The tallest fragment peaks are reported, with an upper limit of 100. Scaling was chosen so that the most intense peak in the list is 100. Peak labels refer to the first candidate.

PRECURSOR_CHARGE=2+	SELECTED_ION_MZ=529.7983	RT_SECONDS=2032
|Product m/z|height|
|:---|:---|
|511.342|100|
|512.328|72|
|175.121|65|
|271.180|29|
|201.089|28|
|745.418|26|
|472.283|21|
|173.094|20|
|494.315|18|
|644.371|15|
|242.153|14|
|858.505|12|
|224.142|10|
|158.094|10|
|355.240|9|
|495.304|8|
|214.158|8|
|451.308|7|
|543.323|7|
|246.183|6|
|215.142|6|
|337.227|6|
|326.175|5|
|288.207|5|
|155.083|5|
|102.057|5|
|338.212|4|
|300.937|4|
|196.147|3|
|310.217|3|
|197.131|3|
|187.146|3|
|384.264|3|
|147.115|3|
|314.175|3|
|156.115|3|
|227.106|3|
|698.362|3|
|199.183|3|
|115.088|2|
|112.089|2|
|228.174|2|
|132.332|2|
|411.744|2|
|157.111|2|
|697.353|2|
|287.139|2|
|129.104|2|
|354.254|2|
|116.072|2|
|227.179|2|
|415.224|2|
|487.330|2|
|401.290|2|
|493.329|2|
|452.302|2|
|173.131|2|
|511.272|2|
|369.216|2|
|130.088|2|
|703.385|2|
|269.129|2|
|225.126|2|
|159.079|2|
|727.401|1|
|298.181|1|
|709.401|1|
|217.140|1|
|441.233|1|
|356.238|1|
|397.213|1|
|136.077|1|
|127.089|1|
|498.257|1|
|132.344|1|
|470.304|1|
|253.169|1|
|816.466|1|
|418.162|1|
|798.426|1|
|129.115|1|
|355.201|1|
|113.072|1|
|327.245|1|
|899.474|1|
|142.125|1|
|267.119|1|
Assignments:
- 102.057: immonium E
- 129.104: y1-H2O
- 130.088: y1-NH3
- 147.115: y1
- 173.094: a2
- 201.089: b2
- 228.174: y2-H2O
- 246.183: y2
- 314.175: b3
- 326.175: int(PEV)
- 397.213: b4-H2O
- 415.224: b4
- 472.283: y4
- 543.323: y5
- 644.371: y6
- 745.418: y7
- 858.505: y8
Best hit: AEITTAPEVK - secure
PTMs: none; Precursor error: +15.6 ppm; Bonds covered: 7 of 9; Measured neutral mass: 1057.582 Da; Residues whose order the peaks leave open: A1-E2, P7-E8

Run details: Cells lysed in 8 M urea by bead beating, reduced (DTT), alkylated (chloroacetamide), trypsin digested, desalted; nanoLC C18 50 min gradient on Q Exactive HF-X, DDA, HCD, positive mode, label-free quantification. Recorded for this sample: material: bacterial cells; medium: meat simulation medium; time: exponential growth phase. The digesting enzyme was trypsin. How were the spectra acquired? On Q Exactive HF-X, using HCD.